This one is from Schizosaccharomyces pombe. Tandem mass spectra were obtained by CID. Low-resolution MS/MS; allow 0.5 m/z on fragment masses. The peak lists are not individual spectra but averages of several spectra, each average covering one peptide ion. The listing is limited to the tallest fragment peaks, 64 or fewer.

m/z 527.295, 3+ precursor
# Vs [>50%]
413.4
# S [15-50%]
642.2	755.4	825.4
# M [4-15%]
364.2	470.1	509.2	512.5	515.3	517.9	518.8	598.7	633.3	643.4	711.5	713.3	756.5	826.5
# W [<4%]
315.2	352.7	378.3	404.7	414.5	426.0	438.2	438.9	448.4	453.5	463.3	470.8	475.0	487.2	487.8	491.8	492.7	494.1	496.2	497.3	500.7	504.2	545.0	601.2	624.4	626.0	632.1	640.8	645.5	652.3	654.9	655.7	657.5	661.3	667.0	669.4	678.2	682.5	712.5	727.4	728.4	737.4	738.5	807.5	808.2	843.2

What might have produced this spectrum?
* SALLEQIPADNLPAK (confidence 0.99)

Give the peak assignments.
y8(2+) 413.4; y8 825.4; b7 755.4; b6 642.2; y8 isotope 826.5; b7 isotope 756.5; y7 728.4; y12(2+) 654.9; b5-18 496.2; y3 315.2

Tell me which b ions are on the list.
b6 and b7.

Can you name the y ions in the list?
y3, y7, y8 and y12.

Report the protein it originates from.
Sec14 cytosolic factor (sec14, Q10137), residues 244 to 258.